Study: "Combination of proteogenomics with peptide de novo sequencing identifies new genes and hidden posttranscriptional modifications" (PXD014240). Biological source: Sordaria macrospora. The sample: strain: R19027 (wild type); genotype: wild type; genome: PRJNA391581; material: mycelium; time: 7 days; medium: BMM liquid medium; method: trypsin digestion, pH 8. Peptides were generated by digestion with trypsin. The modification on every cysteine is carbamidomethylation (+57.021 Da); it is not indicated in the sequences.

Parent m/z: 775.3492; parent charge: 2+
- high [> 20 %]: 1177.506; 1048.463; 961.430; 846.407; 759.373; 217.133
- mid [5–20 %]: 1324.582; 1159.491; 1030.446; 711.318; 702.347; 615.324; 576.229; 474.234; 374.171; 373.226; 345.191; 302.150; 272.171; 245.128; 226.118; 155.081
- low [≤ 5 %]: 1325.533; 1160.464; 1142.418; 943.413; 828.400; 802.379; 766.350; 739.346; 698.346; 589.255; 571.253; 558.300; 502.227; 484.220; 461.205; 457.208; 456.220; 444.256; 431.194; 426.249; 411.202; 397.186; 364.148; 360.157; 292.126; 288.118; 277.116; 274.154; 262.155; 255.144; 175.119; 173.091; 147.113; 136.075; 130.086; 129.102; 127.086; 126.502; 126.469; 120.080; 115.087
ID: AGPFESDSGSGNATPR [0.99]
PTMs: none; Molecular formula: C63H96N20O26; Theoretical neutral mass: 1548.6805 Da; Precursor error: +2.2 ppm; Bonds covered: 13 of 15; Specificity: one end was not made by the enzyme; Residues the ladder does not order: A1-G2, A13-T14
Fragment matches:
175.12 y1
272.17 y2
444.26 y4
558.30 y5
615.32 y6
702.35 y7
759.37 y8
846.41 y9
961.43 y10
1048.46 y11
1177.51 y12
1324.58 y13
711.32 y14^2
226.12 b3
502.23 b5
589.26 b6
255.14 y2-NH3
426.25 y4-H2O
828.40 y9-H2O
943.41 y10-H2O
1030.45 y11-H2O
1159.49 y12-H2O
484.22 b5-H2O
571.25 b6-H2O
1160.46 b13-NH3
474.23 a5
766.35 prec-H2O^2
127.09 int(GP-CO)
155.08 int(GP)
173.09 int(AT)
217.13 int(PF-CO)
245.13 int(PF)
277.12 int(FE)
302.15 int(GPF)
364.15 int(FES)
374.17 int(PFE)
431.19 int(GPFE)
461.21 int(PFES)
576.23 int(PFESD)
120.08 F immonium